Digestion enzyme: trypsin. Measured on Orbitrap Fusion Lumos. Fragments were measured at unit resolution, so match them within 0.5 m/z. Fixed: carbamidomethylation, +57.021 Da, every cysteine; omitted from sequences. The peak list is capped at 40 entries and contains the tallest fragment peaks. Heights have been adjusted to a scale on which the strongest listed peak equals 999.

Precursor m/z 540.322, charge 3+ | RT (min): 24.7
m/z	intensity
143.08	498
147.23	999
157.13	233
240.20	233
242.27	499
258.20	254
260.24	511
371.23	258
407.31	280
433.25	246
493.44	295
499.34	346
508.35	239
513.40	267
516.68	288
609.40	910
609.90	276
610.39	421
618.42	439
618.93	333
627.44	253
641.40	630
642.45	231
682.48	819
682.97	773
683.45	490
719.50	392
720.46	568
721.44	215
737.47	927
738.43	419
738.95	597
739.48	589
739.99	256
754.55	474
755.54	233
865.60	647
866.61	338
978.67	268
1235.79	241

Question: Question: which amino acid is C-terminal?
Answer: Lysine, written K.

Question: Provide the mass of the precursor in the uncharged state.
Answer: First m/z − 1.00728, then × 3: 1617.944 Da.

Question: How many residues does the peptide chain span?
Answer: Number of residues: 14.

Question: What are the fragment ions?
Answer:
- 143.08: b2
- 147.23: y1
- 242.27: y2-H2O
- 260.24: y2
- 371.23: b10(3+)
- 407.31: y3
- 493.44: y12(3+)
- 508.35: y4
- 513.40: b5
- 516.68: y13(3+)
- 609.40: y5
- 618.42: y10(2+)
- 641.40: b6
- 642.45: b6 isotope
- 682.48: y11(2+)
- 719.50: y6-H2O
- 720.46: y6-NH3
- 721.44: y6-NH3 isotope
- 737.47: y6
- 738.43: y6 isotope
- 738.95: y12(2+)
- 754.55: b7
- 755.54: b7 isotope
- 865.60: y7
- 866.61: y7 isotope
- 978.67: y8
- 1235.79: y10

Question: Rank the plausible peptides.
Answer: AALKEQIKQTTFLK 99%

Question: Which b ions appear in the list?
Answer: b2, b5, b6, b7 and b10.

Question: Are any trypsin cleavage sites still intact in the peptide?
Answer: 2 (after K4 and K8).

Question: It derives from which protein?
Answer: Small ribosomal subunit protein uS14c (rps14, Q9GGE2), residues 25 to 38.

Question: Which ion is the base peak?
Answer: mz=147.23; ion=y1; description=the last residue (K), charge 1+